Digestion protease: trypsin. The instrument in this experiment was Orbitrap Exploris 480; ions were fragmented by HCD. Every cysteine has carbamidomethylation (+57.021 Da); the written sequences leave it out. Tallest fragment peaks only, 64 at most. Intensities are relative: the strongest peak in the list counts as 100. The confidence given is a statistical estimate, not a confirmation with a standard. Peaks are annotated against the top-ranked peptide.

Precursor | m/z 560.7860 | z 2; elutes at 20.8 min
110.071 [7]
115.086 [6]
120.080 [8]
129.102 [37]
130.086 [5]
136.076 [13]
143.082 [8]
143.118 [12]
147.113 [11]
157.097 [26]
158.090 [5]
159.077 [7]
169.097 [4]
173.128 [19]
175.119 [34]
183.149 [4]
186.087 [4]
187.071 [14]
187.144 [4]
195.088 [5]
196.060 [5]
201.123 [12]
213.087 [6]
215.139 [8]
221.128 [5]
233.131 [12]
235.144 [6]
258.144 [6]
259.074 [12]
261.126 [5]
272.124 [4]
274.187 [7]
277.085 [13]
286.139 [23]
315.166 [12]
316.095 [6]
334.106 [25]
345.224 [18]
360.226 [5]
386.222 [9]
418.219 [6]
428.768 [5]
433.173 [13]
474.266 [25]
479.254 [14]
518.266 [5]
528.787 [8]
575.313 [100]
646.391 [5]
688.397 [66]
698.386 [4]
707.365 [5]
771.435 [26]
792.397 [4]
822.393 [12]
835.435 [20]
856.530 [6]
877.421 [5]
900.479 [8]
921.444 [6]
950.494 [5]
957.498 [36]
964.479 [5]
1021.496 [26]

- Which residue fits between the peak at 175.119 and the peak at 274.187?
  The spacing of 99.068 matches valine (V), whose residue mass is 99.068.

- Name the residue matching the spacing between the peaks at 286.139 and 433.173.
  Spacing 147.034 -> methionine (M) with oxidation, residue mass 147.035.

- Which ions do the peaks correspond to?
  175.119 = y1 | 274.187 = y2 | 345.224 = y3 | 474.266 = y4 | 575.313 = y5 | 688.397 = y6 | 835.435 = y7 | 418.219 = y7++ | 964.479 = y8 | 1021.496 = y9 | 157.097 = b2 | 286.139 = b3 | 433.173 = b4 | 158.090 = y1-NH3 | 771.435 = y7-CH4SO | 386.222 = y7-CH4SO++ | 900.479 = y8-CH4SO | 957.498 = y9-CH4SO | 129.102 = a2 | 258.144 = a3 | 528.787 = p-CH4SO++ | 159.077 = int GE-CO | 187.071 = int GE | 187.144 = int IT-CO | 215.139 = int IT | 233.131 = int M[Oxidation]I-CO | 259.074 = int EM[Oxidation]-H2O | 261.126 = int M[Oxidation]I | 277.085 = int EM[Oxidation] | 316.095 = int GEM[Oxidation]-H2O | 334.106 = int GEM[Oxidation]

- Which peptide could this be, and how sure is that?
  VGEM[Oxidation]ITEAVR [very high]

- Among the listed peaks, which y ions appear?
  y1, y2, y3, y4, y5, y6, y7, y8 and y9.

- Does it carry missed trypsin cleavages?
  The peptide contains none.

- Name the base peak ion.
  You are looking at y5 at m/z 575.313, which corresponds to the last 5 residues (TEAVR), charge 1+.